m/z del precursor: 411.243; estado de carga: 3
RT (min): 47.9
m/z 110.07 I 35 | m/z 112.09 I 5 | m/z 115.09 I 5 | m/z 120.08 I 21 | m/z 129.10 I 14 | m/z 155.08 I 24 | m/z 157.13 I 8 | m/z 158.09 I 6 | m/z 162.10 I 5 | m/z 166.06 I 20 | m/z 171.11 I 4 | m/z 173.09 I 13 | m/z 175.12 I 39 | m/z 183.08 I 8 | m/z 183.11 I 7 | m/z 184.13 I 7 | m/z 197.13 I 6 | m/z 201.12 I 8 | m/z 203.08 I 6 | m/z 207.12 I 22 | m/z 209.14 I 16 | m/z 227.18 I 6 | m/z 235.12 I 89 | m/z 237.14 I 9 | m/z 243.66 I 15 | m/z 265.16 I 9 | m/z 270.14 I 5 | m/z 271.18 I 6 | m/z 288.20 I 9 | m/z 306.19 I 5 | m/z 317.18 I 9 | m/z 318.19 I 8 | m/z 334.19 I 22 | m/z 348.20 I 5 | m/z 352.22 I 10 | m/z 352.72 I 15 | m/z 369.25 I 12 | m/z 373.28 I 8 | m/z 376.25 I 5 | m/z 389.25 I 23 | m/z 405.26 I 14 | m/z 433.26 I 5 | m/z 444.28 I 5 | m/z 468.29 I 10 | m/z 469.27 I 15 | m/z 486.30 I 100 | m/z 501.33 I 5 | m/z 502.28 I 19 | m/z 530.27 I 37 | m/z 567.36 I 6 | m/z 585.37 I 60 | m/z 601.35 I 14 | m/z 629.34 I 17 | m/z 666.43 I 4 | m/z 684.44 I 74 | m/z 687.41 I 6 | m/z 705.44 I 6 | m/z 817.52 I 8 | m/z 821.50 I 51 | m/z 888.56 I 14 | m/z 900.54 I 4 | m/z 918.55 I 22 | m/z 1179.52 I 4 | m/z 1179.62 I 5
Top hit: EALPHVVPTLR (99%)
PTMs: none
Chemical formula: C56H94N16O15
Monoisotopic mass: 1230.7085 Da
Explained intensity: 70%
Bonds covered: 8 of 10
Order taken from the database: E1-L3
Annotated peaks: 175.12: y1, 288.20: y2, 389.25: y3, 486.30: y4, 243.66: y4(2+), 585.37: y5, 684.44: y6, 821.50: y7, 918.55: y8, 158.09: y1-17, 271.18: y2-17, 468.29: y4-18, 469.27: y4-17, 567.36: y5-18, 666.43: y6-18, 900.54: y8-18, 183.08: b2-18, 530.27: b5-18, 629.34: b6-18, 173.09: a2, 197.13: internal-VP, 207.12: internal-PH-28, 209.14: internal-HV-28, 235.12: internal-PH, 237.14: internal-HV, 334.19: internal-PHV, 348.20: internal-LPH, 433.26: internal-PHVV, 110.07: immonium H, 112.09: immonium R-17

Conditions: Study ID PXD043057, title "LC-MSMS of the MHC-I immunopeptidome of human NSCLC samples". Species sampled: Homo sapiens. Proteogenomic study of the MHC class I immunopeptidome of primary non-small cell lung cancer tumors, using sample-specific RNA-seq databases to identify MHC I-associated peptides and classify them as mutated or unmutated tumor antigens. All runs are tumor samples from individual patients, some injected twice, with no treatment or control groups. Sample conditions: material: lung tumor tissue; clinical group: non-small cell lung carcinoma; extract: MHC class I immunoprecipitation (W6/32), eluted peptides. Measurement was carried out with no protease digestion. Measured on orbitrap.